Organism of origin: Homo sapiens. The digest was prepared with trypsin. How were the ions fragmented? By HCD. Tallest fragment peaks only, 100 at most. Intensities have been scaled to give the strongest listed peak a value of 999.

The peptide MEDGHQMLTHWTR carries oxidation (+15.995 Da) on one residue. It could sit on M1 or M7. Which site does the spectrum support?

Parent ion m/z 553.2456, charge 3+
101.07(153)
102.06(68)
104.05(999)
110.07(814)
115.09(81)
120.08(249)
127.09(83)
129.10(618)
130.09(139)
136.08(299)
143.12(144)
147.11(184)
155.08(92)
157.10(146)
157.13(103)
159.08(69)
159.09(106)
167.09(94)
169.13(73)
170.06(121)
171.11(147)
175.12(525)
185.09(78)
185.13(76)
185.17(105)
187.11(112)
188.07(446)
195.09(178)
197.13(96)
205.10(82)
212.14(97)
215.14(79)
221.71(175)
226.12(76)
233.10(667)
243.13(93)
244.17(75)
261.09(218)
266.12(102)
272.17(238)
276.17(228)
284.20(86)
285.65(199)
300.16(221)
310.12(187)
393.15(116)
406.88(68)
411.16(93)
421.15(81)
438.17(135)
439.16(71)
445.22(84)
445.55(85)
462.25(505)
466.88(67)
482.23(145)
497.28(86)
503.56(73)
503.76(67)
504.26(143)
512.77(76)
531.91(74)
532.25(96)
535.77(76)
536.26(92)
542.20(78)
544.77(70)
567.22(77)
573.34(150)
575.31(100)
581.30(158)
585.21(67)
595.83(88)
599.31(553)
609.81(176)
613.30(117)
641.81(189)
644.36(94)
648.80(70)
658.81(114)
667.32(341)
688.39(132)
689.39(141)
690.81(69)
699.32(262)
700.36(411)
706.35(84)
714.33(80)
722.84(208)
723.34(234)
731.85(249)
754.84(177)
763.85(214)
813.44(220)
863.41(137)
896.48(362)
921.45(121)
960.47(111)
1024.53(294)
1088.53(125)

The answer is M7, corresponding to MEDGHQM[+15.9949]LTHWTR. M7, not M1, is consistent with b_2 at 261.09, y_11^2+ at 699.32 and y_12^2+ at 763.85.

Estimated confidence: 99%
Peak identities:
101.07	imm. Q
102.06	imm. E
104.05	imm. M
110.07	imm. H
159.09	imm. W
167.09	internal GH-CO
175.12	y_1
195.09	internal GH
197.13	internal LT-H2O
215.14	internal LT
233.10	a_2
261.09	b_2
266.12	internal HQ
276.17	y_2
300.16	y_4^2+
310.12	internal DGH
438.17	internal DGHQ
439.16	internal EDGH
445.22	y_3-NH3
462.25	y_3
512.77	y_8-CH4SO^2+
531.91	prec-CH4SO^3+
532.25	prec-CH4SO^3+ isotope
535.77	y_8-H2O^2+
536.26	y_8-NH3^2+
544.77	y_8^2+
581.30	y_4-H2O
599.31	y_4
609.81	y_10-CH4SO^2+
613.30	y_9^2+
641.81	y_10^2+
667.32	y_11-CH4SO^2+
690.81	y_11-NH3^2+
699.32	y_11^2+
700.36	y_5
731.85	y_12-CH4SO^2+
754.84	y_12-H2O^2+
763.85	y_12^2+
813.44	y_6
896.48	y_7-CH4SO
960.47	y_7
1024.53	y_8-CH4SO
1088.53	y_8